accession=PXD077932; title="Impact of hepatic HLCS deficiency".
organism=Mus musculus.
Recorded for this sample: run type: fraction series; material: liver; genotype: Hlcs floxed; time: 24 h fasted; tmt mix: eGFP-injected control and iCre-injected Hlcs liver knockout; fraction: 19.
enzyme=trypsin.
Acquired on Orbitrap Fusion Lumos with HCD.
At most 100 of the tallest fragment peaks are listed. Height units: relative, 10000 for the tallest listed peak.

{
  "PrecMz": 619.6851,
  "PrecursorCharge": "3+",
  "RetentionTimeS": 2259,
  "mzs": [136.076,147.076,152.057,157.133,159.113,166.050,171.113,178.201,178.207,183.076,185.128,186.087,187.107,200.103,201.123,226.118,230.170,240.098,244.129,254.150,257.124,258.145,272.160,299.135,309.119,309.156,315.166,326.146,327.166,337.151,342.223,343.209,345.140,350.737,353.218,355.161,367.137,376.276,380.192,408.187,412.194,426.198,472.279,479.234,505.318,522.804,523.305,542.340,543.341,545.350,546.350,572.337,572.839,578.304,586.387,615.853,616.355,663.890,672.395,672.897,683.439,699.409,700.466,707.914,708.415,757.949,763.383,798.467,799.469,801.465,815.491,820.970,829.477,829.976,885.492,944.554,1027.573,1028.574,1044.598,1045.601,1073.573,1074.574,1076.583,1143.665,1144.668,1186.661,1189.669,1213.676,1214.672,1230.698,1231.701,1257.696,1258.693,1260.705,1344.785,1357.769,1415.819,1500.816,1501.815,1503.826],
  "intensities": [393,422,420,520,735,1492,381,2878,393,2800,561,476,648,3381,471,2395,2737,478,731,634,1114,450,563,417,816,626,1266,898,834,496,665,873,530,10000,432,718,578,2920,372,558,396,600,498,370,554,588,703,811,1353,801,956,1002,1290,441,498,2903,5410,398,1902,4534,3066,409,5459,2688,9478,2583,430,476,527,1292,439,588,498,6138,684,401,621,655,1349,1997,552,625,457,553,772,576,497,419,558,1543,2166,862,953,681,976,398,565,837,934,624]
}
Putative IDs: {"AQGSVALSVTQDPARK(tmt)": "99%"}
Chemical formula: C76[13C]4H138N23[15N]O26
Precursor error: +0.9 ppm
Share of listed intensity explained: 49%
Backbone bonds with an ion: 11 of 15
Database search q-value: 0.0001
Protein's organism: Mus musculus
Precursor neutral mass: 1856.033 Da
Residues whose order the peaks leave open: A1-Q2, S4-V5, P13-R15
Assignments:
376.276 → y1
700.466 → y4
350.737 → y4++
815.491 → y5
472.279 → y6++
1044.598 → y7
522.804 → y7++
1143.665 → y8
572.337 → y8++
1230.698 → y9
615.853 → y9++
672.395 → y10++
707.914 → y11++
829.477 → y14++
200.103 → b2
257.124 → b3
586.387 → y3-NH3
683.439 → y4-NH3
342.223 → y4-NH3++
798.467 → y5-NH3
1027.573 → y7-NH3
1213.676 → y9-NH3
183.076 → b2-NH3
240.098 → b3-NH3
326.146 → b4-H2O
426.198 → b5-NH3
226.118 → int GSV-H2O
244.129 → int GSV
254.150 → int ALS-H2O
258.145 → int SVA
272.160 → int ALS
315.166 → int GSVA
345.140 → int TQD
230.170 → intact tag
523.305 → y7++ M+1
572.839 → y8++ M+1
1028.574 → y7-NH3 M+1
1144.668 → y8 M+1
1214.672 → y9-NH3 M+1
1231.701 → y9 M+1